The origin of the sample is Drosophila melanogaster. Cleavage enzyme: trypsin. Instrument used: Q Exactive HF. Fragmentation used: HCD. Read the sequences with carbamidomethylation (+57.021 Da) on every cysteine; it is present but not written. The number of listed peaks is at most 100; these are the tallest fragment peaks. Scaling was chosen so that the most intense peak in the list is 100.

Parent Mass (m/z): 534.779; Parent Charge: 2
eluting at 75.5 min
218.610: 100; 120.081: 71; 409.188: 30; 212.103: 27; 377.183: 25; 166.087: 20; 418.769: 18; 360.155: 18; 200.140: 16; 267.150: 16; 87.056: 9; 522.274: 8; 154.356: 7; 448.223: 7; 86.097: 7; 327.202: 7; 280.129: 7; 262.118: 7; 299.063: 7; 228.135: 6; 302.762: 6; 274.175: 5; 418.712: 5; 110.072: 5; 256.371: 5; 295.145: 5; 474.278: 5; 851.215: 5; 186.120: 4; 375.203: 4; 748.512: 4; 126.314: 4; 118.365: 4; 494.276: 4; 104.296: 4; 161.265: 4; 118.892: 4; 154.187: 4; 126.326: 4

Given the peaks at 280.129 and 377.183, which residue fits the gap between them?
Observed difference: 97.054. Matching residue: proline (P). Residue mass: 97.053.

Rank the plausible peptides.
FFNIVAPNF
P(correct): 0.99
Other possibilities: none

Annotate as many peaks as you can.
166.087 [y1] | 280.129 [y2] | 377.183 [y3] | 448.223 [y4] | 295.145 [b2] | 409.188 [b3] | 522.274 [b4] | 262.118 [y2-H2O] | 360.155 [y3-NH3] | 267.150 [a2] | 494.276 [a4] | 200.140 [internal-NI-CO] | 212.103 [internal-PN] | 228.135 [internal-NI] | 327.202 [internal-NIV] | 375.203 [internal-FNI] | 86.097 [Imm-L/I] | 87.056 [Imm-N] | 120.081 [Imm-F]

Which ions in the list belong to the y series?
y1, y2, y3 and y4.